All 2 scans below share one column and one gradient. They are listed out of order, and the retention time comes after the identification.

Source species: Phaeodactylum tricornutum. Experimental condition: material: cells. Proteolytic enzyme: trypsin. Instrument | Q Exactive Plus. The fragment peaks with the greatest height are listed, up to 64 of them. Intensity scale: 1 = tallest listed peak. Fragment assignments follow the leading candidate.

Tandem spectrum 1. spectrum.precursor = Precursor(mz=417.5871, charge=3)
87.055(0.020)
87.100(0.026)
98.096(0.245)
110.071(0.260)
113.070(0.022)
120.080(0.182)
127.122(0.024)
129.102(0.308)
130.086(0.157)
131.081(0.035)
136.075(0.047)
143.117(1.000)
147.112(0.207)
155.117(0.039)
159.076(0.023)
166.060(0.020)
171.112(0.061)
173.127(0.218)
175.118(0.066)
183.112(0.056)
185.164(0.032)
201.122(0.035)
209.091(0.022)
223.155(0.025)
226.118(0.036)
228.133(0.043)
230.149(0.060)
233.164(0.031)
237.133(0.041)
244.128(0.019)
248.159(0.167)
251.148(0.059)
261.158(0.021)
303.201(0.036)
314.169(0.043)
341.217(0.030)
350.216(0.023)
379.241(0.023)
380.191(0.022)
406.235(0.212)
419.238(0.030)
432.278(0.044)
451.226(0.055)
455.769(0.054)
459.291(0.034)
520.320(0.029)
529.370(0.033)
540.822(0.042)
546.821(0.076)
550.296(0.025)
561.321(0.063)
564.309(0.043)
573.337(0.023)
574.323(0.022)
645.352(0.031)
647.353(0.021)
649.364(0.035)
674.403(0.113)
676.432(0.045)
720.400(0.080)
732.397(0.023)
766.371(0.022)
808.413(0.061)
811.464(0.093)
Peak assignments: immonium H at 110.071, y1-H2O at 129.102, y1-NH3 at 130.086, a1 at 143.117, y1 at 147.112, b1 at 171.112, internal-HL-CO at 223.155, b2 at 228.133, y2-H2O at 230.149, internal-VH at 237.133, y2 at 248.159, internal-HL at 251.148, internal-LEA at 314.169, b3 at 341.217, internal-LVH at 350.216, internal-HLE at 380.191, y7++ at 406.235, y4 at 432.278, internal-HLEA at 451.226, y8++ at 455.769, y10++ at 540.822, y5 at 561.321, y6 at 674.403, y7 at 811.464
Ranking:
#1 (cam)-IGLVHLEAITK	0.85
Recorded at 44.7 min

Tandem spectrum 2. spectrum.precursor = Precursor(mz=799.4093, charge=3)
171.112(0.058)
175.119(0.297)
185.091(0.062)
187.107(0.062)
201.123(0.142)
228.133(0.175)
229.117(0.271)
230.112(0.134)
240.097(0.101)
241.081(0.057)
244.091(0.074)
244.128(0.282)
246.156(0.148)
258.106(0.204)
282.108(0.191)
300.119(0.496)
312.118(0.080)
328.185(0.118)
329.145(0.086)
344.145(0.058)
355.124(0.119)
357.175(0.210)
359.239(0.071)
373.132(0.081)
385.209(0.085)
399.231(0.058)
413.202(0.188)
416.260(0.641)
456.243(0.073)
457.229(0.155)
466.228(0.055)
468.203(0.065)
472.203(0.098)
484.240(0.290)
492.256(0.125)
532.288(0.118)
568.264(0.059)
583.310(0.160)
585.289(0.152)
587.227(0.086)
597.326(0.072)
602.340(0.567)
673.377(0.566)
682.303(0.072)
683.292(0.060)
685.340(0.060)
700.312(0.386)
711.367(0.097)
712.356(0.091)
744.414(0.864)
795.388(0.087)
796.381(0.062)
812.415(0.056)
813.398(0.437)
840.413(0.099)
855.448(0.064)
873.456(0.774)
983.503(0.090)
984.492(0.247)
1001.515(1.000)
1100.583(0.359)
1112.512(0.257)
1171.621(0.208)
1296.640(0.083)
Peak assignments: internal-AV at 171.112, y1 at 175.119, internal-PS at 185.091, a2 at 201.123, internal-VQ at 228.133, b2 at 229.117, internal-EQ-CO at 230.112, internal-EQ-H2O at 240.097, internal-QD at 244.091, y2 at 246.156, internal-EQ at 258.106, internal-PSD-H2O at 282.108, internal-PSD at 300.119, b3 at 328.185, internal-QEA at 329.145, internal-N(deam)VE at 344.145, internal-EQD-H2O at 355.124, internal-VEQ at 357.175, y3 at 359.239, internal-EQD at 373.132, y4-NH3 at 399.231, internal-DLPS at 413.202, y4 at 416.260, b4 at 457.229, internal-N(deam)VEQ at 472.203, internal-PSDLA at 484.240, y9-H2O++ at 492.256, b5-NH3 at 568.264, internal-PSDLAV at 583.310, b5 at 585.289, y5 at 602.340, y6 at 673.377, b6-H2O at 682.303, b6-NH3 at 683.292, b6 at 700.312, y7 at 744.414, b7-H2O at 795.388, b7 at 813.398, y8-H2O at 855.448, y8 at 873.456, y9-H2O at 983.503, y9-NH3 at 984.492, y9 at 1001.515, y10 at 1100.583, b10 at 1112.512, y11 at 1171.621, b12 at 1296.640
Ranking:
#1 IN(deam)VEQDLPSDLAVQEAAWGLAR	0.95
Recorded at 78.4 min